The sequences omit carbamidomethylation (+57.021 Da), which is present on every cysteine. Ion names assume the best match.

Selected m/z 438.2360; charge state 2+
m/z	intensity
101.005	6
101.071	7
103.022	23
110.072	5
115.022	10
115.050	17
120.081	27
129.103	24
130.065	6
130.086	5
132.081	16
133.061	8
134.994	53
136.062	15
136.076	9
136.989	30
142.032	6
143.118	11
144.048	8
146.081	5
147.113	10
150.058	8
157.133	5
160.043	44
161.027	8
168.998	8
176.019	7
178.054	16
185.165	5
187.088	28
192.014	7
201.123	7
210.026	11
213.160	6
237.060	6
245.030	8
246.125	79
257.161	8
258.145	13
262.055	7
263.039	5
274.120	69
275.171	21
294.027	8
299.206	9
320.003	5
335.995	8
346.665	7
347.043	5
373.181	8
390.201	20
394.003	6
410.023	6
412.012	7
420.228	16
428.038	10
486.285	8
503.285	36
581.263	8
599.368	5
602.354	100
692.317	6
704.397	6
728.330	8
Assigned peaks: 101.071 (immonium Q); 129.103 (y_1-H2O); 130.086 (y_1-NH3); 147.113 (y_1); 246.125 (a_2); 257.161 (y_2-H2O); 258.145 (y_2-NH3); 274.120 (b_2); 275.171 (y_2); 390.201 (y_3); 503.285 (y_4); 602.354 (y_5)
Putative IDs:
* SWVIDQK	confident, 99%
PTMs: none
Error: +2.9 ppm
Matched intensity: 41%
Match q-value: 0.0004
Observed mass: 874.457 Da
Residues whose order the peaks leave open: S1-W2

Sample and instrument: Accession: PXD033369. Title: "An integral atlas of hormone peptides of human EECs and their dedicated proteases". Sample from Homo sapiens. Conditions of this sample: genotype: PCSK1 knockout. Peptides were produced with trypsin as the protease. Acquisition was done on Orbitrap Exploris 480.